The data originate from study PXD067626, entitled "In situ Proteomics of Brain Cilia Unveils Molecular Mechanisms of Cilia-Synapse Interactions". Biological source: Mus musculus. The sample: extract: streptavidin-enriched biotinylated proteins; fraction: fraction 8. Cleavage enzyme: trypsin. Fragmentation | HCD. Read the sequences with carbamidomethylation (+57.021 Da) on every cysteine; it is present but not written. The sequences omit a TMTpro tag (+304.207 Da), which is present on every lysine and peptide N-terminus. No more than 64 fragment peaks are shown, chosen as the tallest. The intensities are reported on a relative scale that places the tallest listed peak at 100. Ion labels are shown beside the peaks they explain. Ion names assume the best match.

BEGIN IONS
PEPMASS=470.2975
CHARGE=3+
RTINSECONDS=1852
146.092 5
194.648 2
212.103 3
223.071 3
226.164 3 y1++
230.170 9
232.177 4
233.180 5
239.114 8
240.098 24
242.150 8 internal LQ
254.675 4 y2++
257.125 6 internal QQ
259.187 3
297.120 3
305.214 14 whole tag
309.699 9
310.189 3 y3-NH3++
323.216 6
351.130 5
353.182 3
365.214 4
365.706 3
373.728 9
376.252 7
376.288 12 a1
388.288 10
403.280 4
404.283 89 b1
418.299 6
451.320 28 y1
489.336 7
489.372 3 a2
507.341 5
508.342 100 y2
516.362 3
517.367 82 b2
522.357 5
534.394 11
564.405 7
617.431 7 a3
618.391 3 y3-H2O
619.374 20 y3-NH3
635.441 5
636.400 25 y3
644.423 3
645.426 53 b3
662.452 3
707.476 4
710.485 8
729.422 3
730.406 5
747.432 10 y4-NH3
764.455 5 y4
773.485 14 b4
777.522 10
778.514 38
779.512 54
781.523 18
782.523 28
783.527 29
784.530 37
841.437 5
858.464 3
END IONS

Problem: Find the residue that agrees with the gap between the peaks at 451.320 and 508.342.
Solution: The residue mass of glycine (G) is 57.021, which matches the gap of 57.022.

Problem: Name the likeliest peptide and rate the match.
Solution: VLQQQGK
Assignment confidence: confident, 99%
Not ruled out: none found

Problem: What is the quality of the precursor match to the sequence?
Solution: +0.8 ppm, based on a calculated m/z of 470.2971.

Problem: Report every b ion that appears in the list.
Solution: b1, b2, b3 and b4.

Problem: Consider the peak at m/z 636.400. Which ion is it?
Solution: At m/z 636.400 the ion is y3, which denotes the last 3 residues (QGK), charge 1+.